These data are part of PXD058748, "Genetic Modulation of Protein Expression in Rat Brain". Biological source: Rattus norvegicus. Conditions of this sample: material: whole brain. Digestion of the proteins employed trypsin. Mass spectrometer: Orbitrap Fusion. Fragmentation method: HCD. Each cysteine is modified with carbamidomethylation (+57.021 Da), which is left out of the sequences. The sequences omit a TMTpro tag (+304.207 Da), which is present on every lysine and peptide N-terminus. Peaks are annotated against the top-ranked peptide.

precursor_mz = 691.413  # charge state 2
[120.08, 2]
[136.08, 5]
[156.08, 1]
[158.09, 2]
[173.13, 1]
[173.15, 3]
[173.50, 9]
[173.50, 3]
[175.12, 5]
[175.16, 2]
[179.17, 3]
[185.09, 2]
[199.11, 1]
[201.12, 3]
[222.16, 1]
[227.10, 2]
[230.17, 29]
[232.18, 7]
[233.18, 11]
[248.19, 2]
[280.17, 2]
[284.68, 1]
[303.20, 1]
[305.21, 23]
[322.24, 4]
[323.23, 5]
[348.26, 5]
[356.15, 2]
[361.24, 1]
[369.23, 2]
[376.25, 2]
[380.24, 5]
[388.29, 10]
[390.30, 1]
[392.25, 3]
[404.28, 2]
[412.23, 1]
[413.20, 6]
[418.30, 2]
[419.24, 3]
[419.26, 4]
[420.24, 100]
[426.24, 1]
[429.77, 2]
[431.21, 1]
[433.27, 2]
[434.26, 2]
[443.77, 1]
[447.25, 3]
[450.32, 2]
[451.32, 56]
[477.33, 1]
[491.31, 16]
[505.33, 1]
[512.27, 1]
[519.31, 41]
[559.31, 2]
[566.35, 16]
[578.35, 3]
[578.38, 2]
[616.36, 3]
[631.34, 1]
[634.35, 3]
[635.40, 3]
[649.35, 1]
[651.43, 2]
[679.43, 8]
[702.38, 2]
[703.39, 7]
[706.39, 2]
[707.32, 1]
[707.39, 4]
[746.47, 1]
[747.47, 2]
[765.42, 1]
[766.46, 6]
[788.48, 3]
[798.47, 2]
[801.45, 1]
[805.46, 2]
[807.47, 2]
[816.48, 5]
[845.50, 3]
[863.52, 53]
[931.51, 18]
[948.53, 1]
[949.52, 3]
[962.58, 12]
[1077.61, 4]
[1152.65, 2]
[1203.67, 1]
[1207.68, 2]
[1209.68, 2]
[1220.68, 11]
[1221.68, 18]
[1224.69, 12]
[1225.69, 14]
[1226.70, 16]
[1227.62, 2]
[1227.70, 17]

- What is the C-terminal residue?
  Lysine, symbol K.

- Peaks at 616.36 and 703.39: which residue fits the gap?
  The residue mass of serine (S) is 87.03, which matches the gap of 87.03.

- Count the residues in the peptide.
  Length: 7 residues.

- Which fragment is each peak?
  y1 (451.32), y2 (566.35), y3 (679.43), y4 (766.46), y5 (863.52), y6 (962.58), b1 (420.24), b2 (519.31), b3 (616.36), b4 (703.39), b5 (816.48), b6 (931.51), y5-H2O (845.50), b5-H2O (798.47), a1 (392.25), a2 (491.31), a5 (788.48), internal SL-CO (173.13), internal PS (185.09), internal SL (201.12), internal PSLD (413.20), tag ion (305.21)

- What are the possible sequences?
    DVPSLDK	99%

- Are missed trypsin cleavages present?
  None.